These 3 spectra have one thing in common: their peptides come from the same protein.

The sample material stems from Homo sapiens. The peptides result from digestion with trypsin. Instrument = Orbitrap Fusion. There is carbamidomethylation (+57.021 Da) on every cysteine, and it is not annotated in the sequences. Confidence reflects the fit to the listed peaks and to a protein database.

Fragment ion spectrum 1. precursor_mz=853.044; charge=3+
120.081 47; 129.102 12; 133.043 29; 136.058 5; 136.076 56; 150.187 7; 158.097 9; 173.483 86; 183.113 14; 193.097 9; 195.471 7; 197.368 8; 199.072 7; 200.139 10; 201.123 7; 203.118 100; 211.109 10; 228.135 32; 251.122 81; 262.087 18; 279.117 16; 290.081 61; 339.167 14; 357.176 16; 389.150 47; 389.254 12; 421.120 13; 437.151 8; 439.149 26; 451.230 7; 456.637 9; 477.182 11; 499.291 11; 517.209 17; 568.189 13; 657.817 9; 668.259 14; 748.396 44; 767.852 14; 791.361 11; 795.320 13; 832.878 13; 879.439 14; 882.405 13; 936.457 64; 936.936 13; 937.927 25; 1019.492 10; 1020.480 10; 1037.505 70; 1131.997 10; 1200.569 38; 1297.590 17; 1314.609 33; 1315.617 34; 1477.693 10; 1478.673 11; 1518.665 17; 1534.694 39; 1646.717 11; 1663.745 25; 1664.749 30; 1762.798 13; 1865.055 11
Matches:
1. FMCEVQVEGYNYTGMGNSTNKK: high
Fragment ions: {"y_3": 389.254, "y_7": 748.396, "y_8": 879.439, "y_9": 936.457, "y_10": 1037.505, "y_11": 1200.569, "y_12": 1314.609, "y_12(2+)": 657.817, "y_13": 1477.693, "y_14": 1534.694, "y_14(2+)": 767.852, "y_15": 1663.745, "y_16": 1762.798, "b_2": 279.117, "b_3": 439.149, "b_4": 568.189, "b_6": 795.320, "y_1-H2O": 129.102, "y_10-H2O": 1019.492, "y_10-NH3": 1020.480, "y_12-NH3": 1297.590, "y_15-NH3": 1646.717, "y_17-H2O(2+)": 936.936, "a_2": 251.122, "int. VQ-CO": 200.139, "int. VQ": 228.135, "int. CE-CO": 262.087, "int. CE": 290.081, "int. EVQ-H2O": 339.167, "int. EVQ": 357.176, "int. CEV": 389.150, "int. MCE": 421.120, "int. CEVQ": 517.209, "immonium F": 120.081, "immonium C(cam)": 133.043, "immonium Y": 136.076, "y_12 M+1": 1315.617, "y_15 M+1": 1664.749}

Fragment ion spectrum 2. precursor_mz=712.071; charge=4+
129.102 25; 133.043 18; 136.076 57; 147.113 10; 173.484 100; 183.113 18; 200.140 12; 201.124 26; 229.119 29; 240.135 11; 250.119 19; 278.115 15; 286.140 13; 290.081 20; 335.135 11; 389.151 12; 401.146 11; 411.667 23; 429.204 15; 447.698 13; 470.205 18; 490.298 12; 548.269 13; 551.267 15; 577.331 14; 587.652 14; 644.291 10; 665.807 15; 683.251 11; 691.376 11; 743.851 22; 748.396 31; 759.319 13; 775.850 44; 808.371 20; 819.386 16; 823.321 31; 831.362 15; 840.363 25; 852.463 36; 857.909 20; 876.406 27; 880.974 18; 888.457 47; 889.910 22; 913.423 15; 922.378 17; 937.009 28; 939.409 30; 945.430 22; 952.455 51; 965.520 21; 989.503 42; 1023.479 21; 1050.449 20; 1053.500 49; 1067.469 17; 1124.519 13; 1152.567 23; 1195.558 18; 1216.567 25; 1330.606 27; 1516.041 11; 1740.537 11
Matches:
1. QKFM[+15.9949]CEVQVEGYNYTGM[+15.9949]GNSTNKK: high
Fragment ions: {"y_1": 147.113, "y_4": 490.298, "y_5": 577.331, "y_6": 691.376, "y_7": 748.396, "y_9": 952.455, "y_10": 1053.500, "y_11": 1216.567, "y_12": 1330.606, "y_12(2+)": 665.807, "y_14(2+)": 775.850, "y_15(2+)": 840.363, "y_16(2+)": 889.910, "b_4": 551.267, "b_7": 939.409, "b_7(2+)": 470.205, "b_8": 1067.469, "y_1-H2O": 129.102, "y_9-CH4SO": 888.457, "y_10-CH4SO": 989.503, "y_11-CH4SO": 1152.567, "y_14-CH4SO(2+)": 743.851, "y_15-CH4SO(2+)": 808.371, "y_15-H2O(2+)": 831.362, "y_16-CH4SO(2+)": 857.909, "y_17-NH3(2+)": 945.430, "b_2-NH3": 240.135, "b_6-NH3": 823.321, "b_6-H2O(2+)": 411.667, "b_7-NH3": 922.378, "b_8-NH3": 1050.449, "int. EV-CO": 201.124, "int. EV": 229.119, "int. YN-CO": 250.119, "int. YN": 278.115, "int. VEG": 286.140, "int. CE": 290.081, "int. GYN": 335.135, "int. CEV": 389.151, "immonium C(cam)": 133.043, "immonium Y": 136.076}

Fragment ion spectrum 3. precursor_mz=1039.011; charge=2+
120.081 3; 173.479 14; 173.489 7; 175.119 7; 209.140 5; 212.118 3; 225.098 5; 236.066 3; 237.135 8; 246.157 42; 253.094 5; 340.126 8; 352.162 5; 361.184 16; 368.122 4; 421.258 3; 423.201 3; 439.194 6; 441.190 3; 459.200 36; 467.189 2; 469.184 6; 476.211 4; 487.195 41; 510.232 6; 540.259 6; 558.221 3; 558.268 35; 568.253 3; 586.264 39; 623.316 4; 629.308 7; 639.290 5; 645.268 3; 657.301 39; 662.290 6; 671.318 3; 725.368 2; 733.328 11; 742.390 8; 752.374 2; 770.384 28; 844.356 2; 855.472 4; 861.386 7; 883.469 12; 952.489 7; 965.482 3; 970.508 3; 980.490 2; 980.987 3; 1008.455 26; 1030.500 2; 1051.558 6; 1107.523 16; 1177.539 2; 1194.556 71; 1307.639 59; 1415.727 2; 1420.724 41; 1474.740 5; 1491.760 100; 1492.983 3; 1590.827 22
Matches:
1. FSDHVALLSVFQAWDDAR: high
Fragment ions: {"y_1": 175.119, "y_2": 246.157, "y_3": 361.184, "y_4": 476.211, "y_5": 662.290, "y_6": 733.328, "y_7": 861.386, "y_8": 1008.455, "y_9": 1107.523, "y_10": 1194.556, "y_11": 1307.639, "y_12": 1420.724, "y_13": 1491.760, "y_14": 1590.827, "y_17(2+)": 965.482, "b_4": 487.195, "b_5": 586.264, "b_6": 657.301, "b_7": 770.384, "b_8": 883.469, "b_9": 970.508, "b_13": 1415.727, "y_5-NH3": 645.268, "y_7-NH3": 844.356, "y_10-NH3": 1177.539, "y_13-NH3": 1474.740, "b_4-H2O": 469.184, "b_5-H2O": 568.253, "b_6-H2O": 639.290, "b_7-H2O": 752.374, "b_9-H2O": 952.489, "b_10-H2O": 1051.558, "a_4": 459.200, "a_5": 558.268, "a_6": 629.308, "a_7": 742.390, "a_8": 855.472, "precursor-NH3(2+)": 1030.500, "int. HV-CO": 209.140, "int. DH-CO": 225.098, "int. HV": 237.135, "int. DH": 253.094, "int. SDH": 340.126, "int. DHV": 352.162, "int. HVAL": 421.258, "int. DHVA": 423.201, "int. SDHV": 439.194, "immonium F": 120.081}

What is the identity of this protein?
ATP-dependent RNA helicase A (DHX9, Q08211).

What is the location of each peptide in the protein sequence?
QKFMCEVQVEGYNYTGMGNSTNKK (32-55), FMCEVQVEGYNYTGMGNSTNKK (34-55), FSDHVALLSVFQAWDDAR (912-929).

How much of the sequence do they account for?
The sequence coverage is 42 of 1270 residues, equal to 3%.